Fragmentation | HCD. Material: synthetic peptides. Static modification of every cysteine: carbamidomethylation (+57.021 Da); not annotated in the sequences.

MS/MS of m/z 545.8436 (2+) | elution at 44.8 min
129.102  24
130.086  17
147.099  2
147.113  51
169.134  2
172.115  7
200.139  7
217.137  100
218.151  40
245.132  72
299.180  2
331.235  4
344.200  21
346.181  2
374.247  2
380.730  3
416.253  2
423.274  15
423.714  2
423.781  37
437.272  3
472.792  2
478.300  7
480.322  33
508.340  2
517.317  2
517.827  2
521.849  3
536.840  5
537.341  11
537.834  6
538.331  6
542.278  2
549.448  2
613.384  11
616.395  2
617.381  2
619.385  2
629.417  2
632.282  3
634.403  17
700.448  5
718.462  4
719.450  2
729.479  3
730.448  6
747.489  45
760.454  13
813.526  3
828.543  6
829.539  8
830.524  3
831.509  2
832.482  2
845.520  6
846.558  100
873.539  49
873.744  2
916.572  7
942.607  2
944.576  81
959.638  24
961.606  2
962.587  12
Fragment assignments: 129.10 [y1-H2O] | 130.09 [y1-NH3] | 147.11 [y1] | 200.14 [y2-H2O] | 217.14 [a2] | 218.15 [y2] | 245.13 [b2] | 331.24 [y3] | 344.20 [b3] | 374.25 [y6²⁺] | 380.73 [b6²⁺] | 423.78 [y7²⁺] | 437.27 [b7²⁺] | 472.79 [b8²⁺] | 478.30 [y4] | 480.32 [y8²⁺] | 536.84 [parent-H2O²⁺] | 613.38 [b5] | 617.38 [y5-NH3] | 634.40 [y5] | 747.49 [y6] | 760.45 [b6] | 846.56 [y7] | 873.54 [b7] | 942.61 [y8-NH3] | 944.58 [b8] | 959.64 [y8]
Candidate sequences:
- MLVLRFLAK - secure
Mods: none; Calculated mass: 1089.6733 Da; Bond coverage: 8 of 8